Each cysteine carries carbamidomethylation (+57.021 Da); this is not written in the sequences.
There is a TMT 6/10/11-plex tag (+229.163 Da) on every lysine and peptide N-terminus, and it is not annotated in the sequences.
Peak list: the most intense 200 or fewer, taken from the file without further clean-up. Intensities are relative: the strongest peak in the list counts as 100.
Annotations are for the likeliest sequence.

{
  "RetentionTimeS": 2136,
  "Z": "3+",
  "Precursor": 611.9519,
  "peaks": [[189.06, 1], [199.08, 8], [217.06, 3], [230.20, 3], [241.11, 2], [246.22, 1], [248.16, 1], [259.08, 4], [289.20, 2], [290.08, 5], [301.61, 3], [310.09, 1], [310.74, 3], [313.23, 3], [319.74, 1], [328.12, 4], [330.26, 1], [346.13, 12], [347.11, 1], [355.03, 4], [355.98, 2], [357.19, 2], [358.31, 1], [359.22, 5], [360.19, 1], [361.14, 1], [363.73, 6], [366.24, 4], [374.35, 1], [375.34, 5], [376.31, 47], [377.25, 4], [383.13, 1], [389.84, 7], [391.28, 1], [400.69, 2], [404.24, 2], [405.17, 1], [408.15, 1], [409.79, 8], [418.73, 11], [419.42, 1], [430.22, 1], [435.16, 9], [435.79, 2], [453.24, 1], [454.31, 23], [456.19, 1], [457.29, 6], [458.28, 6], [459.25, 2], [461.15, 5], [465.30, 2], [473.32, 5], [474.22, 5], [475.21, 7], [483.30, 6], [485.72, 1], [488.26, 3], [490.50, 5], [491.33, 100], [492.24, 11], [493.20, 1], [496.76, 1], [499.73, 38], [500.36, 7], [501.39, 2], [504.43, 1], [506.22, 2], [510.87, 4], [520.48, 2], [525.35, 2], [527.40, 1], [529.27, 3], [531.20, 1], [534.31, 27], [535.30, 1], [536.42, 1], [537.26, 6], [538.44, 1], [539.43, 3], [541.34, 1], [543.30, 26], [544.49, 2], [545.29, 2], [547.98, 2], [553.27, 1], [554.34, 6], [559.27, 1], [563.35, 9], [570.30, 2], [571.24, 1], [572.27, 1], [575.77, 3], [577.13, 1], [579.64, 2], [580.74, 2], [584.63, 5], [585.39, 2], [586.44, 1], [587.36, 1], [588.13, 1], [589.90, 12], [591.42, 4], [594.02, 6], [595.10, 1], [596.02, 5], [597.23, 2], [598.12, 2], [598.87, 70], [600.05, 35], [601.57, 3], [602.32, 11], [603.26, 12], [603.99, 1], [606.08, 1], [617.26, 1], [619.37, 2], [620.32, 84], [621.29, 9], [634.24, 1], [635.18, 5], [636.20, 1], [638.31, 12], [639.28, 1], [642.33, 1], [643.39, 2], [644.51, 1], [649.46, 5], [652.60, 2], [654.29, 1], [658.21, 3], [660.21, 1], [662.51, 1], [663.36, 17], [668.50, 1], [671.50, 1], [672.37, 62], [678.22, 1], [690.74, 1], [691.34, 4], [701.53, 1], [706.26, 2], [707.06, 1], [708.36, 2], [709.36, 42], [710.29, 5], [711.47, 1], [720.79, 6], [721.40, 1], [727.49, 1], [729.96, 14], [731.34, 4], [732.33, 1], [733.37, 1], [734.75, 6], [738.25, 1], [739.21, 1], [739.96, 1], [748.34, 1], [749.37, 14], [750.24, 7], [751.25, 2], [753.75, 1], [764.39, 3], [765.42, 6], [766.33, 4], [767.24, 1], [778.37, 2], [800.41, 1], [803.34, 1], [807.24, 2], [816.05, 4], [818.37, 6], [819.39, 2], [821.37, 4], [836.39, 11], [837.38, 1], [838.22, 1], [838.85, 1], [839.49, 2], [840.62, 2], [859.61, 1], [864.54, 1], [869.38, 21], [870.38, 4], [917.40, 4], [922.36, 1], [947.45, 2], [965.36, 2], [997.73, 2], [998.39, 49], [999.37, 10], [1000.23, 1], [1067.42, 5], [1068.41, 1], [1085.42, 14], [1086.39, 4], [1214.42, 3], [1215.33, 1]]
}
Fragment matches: 376.31 (y1 +K), 491.33 (y2 +D), 620.32 (y3 +E), 749.37 (y4 +E), 836.39 (y5 +S), 418.73 (y5(2+)), 965.36 (y6 +E), 483.30 (y6(2+)), 563.35 (y7(2+) +C), 598.87 (y8(2+) +A), 537.26 (b2 +CF), 638.31 (b3 +T), 709.36 (b4 +A), 869.38 (b5 +C), 435.16 (b5(2+)), 998.39 (b6 +E), 499.73 (b6(2+)), 1085.42 (b7 +S), 543.30 (b7(2+)), 1214.42 (b8 +E), 672.37 (b9(2+) +E), 729.96 (b10(2+) +D), 359.22 (y1-NH3), 473.32 (y2-H2O), 602.32 (y3-H2O), 603.26 (y3-NH3), 731.34 (y4-H2O), 409.79 (y5-H2O(2+)), 589.90 (y8-H2O(2+)), 691.34 (b4-H2O), 1067.42 (b7-H2O), 534.31 (b7-H2O(2+)), 663.36 (b9-H2O(2+)), 360.19 (y1-NH3+i), 377.25 (y1+i), 492.24 (y2+i), 538.44 (b2+i), 621.29 (y3+i), 639.28 (b3+i), 710.29 (b4+i), 732.33 (y4-H2O+i), 750.24 (y4+i), 837.38 (y5+i), 870.38 (b5+i), 999.37 (b6+i), 1068.41 (b7-H2O+i), 1086.39 (b7+i), 1215.33 (b8+i)
Suggested sequence: CFTACESEEDK (prob. 99%)
Chemical formula: C70[13C]8H122N16[15N]2O28S2
Monoisotopic mass: 1832.8326 Da
Matched intensity: 67%
Bond coverage: 9 of 10
Protein: Leukocyte receptor cluster member 8 (LENG8, Q96PV6)
Residues whose order the peaks leave open: C1-F2

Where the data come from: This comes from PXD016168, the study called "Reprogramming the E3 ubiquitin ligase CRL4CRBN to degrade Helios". The biological source of the sample is Homo sapiens. Sample conditions: run type: fraction series; strain: Jurkat; material: cells; health: T-cell acute lymphoblastic leukemia cell line; time: 4 hours; tmt channels: vehicle (DMSO) x3, ALV1 1 µM, ALV2 1 µM; fraction: 6. Digestion was done with trypsin. Spectra were acquired by CID fragmentation; the instrument was Orbitrap Fusion Lumos. Expect fragment mass errors of up to 0.5 m/z.